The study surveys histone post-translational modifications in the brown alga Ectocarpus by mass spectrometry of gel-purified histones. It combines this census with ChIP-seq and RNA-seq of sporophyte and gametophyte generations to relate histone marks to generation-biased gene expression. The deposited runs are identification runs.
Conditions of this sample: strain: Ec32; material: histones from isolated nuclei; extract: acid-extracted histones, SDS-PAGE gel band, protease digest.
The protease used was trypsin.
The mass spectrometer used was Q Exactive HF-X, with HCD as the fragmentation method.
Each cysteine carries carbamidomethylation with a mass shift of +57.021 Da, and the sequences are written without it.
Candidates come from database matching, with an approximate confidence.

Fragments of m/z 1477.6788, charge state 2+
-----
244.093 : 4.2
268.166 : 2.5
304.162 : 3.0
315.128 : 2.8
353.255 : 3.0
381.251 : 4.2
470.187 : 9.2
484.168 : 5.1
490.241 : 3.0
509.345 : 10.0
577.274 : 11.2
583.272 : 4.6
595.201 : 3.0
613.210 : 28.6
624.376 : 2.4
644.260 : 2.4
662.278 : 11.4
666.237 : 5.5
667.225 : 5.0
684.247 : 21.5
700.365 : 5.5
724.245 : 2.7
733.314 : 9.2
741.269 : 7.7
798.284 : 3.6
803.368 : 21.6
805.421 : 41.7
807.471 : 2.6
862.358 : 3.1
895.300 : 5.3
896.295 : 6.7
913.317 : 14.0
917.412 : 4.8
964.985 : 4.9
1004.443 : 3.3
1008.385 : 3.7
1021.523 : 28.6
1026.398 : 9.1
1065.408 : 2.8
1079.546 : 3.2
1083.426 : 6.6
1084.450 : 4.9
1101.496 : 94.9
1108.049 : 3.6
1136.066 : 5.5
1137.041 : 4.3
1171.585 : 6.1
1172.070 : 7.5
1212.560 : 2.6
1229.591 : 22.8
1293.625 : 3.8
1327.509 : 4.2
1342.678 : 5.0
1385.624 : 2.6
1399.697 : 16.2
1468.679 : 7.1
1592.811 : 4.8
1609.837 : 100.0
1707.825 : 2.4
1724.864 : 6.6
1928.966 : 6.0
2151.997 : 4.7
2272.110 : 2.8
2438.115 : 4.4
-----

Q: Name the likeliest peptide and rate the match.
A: [-17.0265]-QEENEAGGDLGFDPLGLKPSNPESWER 99%

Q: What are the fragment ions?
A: [(304.162, "y2 +ER"), (490.241, "y3 +W"), (577.274, "y4 +S"), (803.368, "y6 +PE"), (917.412, "y7 +N"), (1004.443, "y8 +S"), (1101.496, "y9 +P"), (1229.591, "y10 +K"), (1342.678, "y11 +L"), (1399.697, "y12 +G"), (1609.837, "y14 +PL"), (805.421, "y14 2+"), (1724.864, "y15 +D"), (1928.966, "y17 +GF"), (964.985, "y17 2+"), (1021.523, "y18 2+ +L"), (1136.066, "y21 2+ +GGD"), (1171.585, "y22 2+ +A"), (484.168, "b4"), (613.210, "b5 +E"), (684.247, "b6 +A"), (741.269, "b7 +G"), (798.284, "b8 +G"), (913.317, "b9 +D"), (1026.398, "b10 +L"), (1083.426, "b11 +G"), (2151.997, "b21"), (1212.560, "y10-NH3"), (1592.811, "y14-NH3"), (1707.825, "y15-NH3"), (595.201, "b5-H2O"), (666.237, "b6-H2O"), (667.225, "b6-NH3"), (724.245, "b7-NH3"), (895.300, "b9-H2O"), (896.295, "b9-NH3"), (1008.385, "b10-H2O"), (1065.408, "b11-H2O"), (1327.509, "b13-H2O"), (1468.679, "precursor-H2O 2+"), (244.093, "int(EN)"), (268.166, "int(PLG)"), (315.128, "int(NEA)"), (381.251, "int(PLGL)"), (509.345, "int(PLGLK)")]

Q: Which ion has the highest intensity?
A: m/z 1609.837 corresponds to y14, i.e. the last 14 residues (PLGLKPSNPESWER), charge 1+.